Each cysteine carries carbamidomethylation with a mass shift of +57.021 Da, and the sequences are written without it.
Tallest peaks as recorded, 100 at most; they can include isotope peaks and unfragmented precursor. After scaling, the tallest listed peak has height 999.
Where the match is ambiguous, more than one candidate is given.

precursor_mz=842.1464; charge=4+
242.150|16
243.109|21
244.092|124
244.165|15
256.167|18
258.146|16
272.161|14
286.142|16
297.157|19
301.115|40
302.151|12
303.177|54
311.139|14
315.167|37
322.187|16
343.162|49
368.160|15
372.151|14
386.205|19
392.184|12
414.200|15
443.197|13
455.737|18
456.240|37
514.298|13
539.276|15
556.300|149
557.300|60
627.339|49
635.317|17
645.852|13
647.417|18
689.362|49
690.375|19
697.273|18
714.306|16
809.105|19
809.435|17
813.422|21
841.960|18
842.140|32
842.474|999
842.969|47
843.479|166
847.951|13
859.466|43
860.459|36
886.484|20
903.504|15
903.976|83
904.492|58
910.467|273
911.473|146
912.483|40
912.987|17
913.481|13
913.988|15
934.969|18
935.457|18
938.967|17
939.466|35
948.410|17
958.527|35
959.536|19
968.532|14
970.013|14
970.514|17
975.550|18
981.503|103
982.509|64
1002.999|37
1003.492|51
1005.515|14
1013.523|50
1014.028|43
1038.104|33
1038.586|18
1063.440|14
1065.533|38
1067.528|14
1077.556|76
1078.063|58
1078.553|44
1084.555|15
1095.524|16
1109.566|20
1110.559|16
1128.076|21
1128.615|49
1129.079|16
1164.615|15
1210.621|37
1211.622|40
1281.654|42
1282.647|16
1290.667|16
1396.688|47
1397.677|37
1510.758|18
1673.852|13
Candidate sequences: {"GDAVANDAAYDLGQGAGFYLDATQAPWAPHFR": "99%"}
Mods: none | Molecular formula: C152H213N41O47 | Backbone bonds with an ion: 19 of 31 | Source protein: S-formylglutathione hydrolase (fghA, Q1CWL7)
Peak assignments: 322.19 = y2, 556.30 = y4, 627.34 = y5, 813.42 = y6, 910.47 = y7, 455.74 = y7(2+), 981.50 = y8, 1109.57 = y9, 1210.62 = y10, 1281.65 = y11, 1396.69 = y12, 938.97 = y16(2+), 1003.00 = y18(2+), 1095.52 = y20(2+), 244.09 = b3, 343.16 = b4, 414.20 = b5, 714.31 = b8, 948.41 = b10, 1063.44 = b11, 539.28 = y4-17, 697.27 = b8-17, 315.17 = a4, 386.21 = a5, 242.15 = internal AVA, 243.11 = internal GQG, 286.14 = internal DAV, 297.16 = internal QAP, 301.12 = internal AND, 311.14 = internal FY, 368.16 = internal GFY, 372.15 = internal ANDA, 392.18 = internal YDL, 557.30 = y4 iso1, 911.47 = y7 iso1, 912.48 = y7 iso2, 913.48 = y7 iso3, 939.47 = y16(2+) iso1, 982.51 = y8 iso1, 1003.49 = y18(2+) iso1, 1211.62 = y10 iso1, 1282.65 = y11 iso1

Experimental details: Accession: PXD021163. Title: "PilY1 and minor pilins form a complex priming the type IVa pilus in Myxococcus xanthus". The material is from Myxococcus xanthus DK 1622. Conditions of this sample: strain: DK1622 derivative. Proteins were digested with trypsin. The peptides were measured on Q Exactive.